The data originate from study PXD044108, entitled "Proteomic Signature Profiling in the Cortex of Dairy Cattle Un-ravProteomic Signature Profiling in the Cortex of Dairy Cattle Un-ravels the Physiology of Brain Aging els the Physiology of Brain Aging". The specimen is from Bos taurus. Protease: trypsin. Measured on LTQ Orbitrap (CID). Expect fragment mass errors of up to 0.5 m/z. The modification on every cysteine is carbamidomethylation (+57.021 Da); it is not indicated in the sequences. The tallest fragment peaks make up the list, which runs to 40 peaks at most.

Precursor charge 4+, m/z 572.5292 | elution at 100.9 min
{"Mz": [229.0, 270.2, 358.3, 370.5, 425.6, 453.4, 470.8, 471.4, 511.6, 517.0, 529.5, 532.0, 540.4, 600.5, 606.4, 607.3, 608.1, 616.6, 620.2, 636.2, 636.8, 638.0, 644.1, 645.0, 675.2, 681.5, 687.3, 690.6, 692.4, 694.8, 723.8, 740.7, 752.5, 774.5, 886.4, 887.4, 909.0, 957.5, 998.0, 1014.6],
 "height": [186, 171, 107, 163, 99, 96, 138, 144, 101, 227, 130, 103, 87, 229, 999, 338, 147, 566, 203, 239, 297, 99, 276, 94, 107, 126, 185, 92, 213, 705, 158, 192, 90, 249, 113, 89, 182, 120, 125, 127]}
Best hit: VEELPGDCGVEFIHDESVKK
Probability: 0.90
PTMs: only the fixed ones; Calculated monoisotopic mass: 2286.0838 Da; Mass error: +1.7 ppm; Share of listed intensity explained: 50%; Bonds covered: 7 of 19; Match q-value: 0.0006; Observed mass: 2286.088 Da
Fragment annotation: 616.6 is y10^2, 694.8 is y12^2, 774.5 is y13^2, 517.0 is y13^3, 909.0 is y16^2, 606.4 is y16^3, 229.0 is b2, 358.3 is b3, 471.4 is b4, 723.8 is b13^2, 998.0 is b18-H2O^2, 540.4 is a5, 687.3 is y18^3 or y6-H2O, 957.5 is b9 or b17^2